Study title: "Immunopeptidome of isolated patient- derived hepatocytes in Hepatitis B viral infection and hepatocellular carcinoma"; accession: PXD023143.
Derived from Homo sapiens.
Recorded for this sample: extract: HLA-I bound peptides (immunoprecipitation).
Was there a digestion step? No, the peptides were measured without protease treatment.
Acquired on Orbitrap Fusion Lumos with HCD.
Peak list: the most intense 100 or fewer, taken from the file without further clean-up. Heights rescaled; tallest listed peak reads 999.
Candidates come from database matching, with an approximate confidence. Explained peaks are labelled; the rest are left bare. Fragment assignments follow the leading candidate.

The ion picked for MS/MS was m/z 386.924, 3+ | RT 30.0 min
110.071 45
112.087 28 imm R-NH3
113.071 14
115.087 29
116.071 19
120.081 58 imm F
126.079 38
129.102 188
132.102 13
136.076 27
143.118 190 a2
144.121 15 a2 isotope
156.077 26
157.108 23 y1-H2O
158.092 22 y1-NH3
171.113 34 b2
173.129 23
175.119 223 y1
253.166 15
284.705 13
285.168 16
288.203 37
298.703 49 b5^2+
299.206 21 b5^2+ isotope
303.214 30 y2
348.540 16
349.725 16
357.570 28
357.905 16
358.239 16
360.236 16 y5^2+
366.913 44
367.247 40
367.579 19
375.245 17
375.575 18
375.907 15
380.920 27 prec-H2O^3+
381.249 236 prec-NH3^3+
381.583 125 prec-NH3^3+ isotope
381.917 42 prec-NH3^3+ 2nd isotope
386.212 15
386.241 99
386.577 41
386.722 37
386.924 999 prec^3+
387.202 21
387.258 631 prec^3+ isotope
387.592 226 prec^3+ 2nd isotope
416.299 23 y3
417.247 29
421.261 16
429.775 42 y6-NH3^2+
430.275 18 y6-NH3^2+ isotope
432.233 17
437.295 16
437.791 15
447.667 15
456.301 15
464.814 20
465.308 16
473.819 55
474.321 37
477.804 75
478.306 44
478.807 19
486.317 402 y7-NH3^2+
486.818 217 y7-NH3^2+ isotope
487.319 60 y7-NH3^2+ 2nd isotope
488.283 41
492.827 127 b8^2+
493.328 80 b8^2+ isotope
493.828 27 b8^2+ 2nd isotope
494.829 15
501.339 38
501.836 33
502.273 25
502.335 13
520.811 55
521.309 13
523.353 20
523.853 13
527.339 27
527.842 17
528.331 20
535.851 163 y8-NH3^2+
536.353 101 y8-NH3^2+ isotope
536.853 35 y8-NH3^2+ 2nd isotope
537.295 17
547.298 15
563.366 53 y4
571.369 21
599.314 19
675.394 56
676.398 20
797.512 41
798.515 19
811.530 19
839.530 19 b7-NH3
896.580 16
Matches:
#1 AVLRRFIKR, probability 99%
Molecular formula: C53H95N19O10
Monoisotopic mass: 1157.7509 Da
Backbone bonds with an ion: 6 of 8
Protein's organism: Homo sapiens